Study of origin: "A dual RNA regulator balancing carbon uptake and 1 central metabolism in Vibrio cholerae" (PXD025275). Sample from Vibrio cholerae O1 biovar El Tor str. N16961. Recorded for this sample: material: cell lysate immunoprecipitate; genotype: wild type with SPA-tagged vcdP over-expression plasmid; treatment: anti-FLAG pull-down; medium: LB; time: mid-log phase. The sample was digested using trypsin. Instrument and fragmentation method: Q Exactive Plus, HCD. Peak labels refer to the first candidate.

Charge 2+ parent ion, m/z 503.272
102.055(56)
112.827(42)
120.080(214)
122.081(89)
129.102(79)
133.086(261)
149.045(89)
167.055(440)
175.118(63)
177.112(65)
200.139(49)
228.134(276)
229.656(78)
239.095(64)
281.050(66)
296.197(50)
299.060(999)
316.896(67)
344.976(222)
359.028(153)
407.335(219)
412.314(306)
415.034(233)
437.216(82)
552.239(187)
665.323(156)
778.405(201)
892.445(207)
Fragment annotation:
175.118: y1+
437.216: y3+
552.239: y4+
665.323: y5+
778.405: y6+
892.445: y7+
228.134: b2+
200.139: a2+
120.080: imm F
Proposed sequence: INLLDFDR [99%]
Elemental formula: C45H72N12O14 | Matched intensity: 29% | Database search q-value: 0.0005 | Protein: Dual-specificity RNA methyltransferase RlmN (rlmN, Q9KTX3) | Taxon: Vibrio cholerae | Order taken from the database: F6-D7